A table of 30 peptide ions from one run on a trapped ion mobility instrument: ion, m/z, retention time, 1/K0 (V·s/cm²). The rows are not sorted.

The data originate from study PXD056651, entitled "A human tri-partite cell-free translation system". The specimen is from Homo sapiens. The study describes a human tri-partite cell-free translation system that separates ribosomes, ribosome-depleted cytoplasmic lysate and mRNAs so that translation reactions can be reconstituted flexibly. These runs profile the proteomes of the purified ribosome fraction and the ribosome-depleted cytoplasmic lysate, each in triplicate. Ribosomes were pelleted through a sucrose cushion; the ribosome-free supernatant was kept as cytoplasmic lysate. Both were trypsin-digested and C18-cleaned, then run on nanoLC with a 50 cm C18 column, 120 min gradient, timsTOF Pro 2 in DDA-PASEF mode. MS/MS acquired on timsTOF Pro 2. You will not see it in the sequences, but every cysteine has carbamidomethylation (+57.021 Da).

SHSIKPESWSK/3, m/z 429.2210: 16.2 min, 1/K0 0.717
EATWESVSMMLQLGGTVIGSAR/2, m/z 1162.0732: 105.0 min, 1/K0 1.259
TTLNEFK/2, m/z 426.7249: 30.1 min, 1/K0 0.762
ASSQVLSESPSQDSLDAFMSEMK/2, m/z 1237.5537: 93.2 min, 1/K0 1.279
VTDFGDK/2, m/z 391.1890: 15.8 min, 1/K0 0.719
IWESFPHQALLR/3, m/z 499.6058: 70.6 min, 1/K0 0.775
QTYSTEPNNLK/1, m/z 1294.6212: 23.6 min, 1/K0 1.544
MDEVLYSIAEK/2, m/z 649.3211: 67.7 min, 1/K0 0.958
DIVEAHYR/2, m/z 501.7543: 25.3 min, 1/K0 0.863
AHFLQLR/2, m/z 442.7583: 38.2 min, 1/K0 0.792
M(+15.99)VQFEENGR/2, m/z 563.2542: 23.6 min, 1/K0 0.859
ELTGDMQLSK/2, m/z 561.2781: 40.5 min, 1/K0 0.872
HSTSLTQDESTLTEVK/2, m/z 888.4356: 41.5 min, 1/K0 1.096
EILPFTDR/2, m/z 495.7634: 65.8 min, 1/K0 0.807
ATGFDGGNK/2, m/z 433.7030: 11.2 min, 1/K0 0.741
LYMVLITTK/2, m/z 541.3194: 78.4 min, 1/K0 0.885
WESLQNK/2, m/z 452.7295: 23.3 min, 1/K0 0.790
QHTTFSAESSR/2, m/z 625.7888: 11.9 min, 1/K0 0.889
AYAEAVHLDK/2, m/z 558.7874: 28.5 min, 1/K0 0.920
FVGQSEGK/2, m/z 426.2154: 12.5 min, 1/K0 0.764
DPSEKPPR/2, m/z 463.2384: 9.3 min, 1/K0 0.755
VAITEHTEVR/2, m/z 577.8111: 21.5 min, 1/K0 0.898
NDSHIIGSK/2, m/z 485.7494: 11.4 min, 1/K0 0.798
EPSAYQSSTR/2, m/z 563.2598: 12.0 min, 1/K0 0.845
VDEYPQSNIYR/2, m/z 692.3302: 40.0 min, 1/K0 0.974
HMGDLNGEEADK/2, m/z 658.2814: 15.9 min, 1/K0 0.902
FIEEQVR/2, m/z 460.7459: 30.8 min, 1/K0 0.803
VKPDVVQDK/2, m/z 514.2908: 13.9 min, 1/K0 0.828
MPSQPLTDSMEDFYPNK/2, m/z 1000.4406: 78.4 min, 1/K0 1.159
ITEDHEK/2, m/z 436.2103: 5.1 min, 1/K0 0.767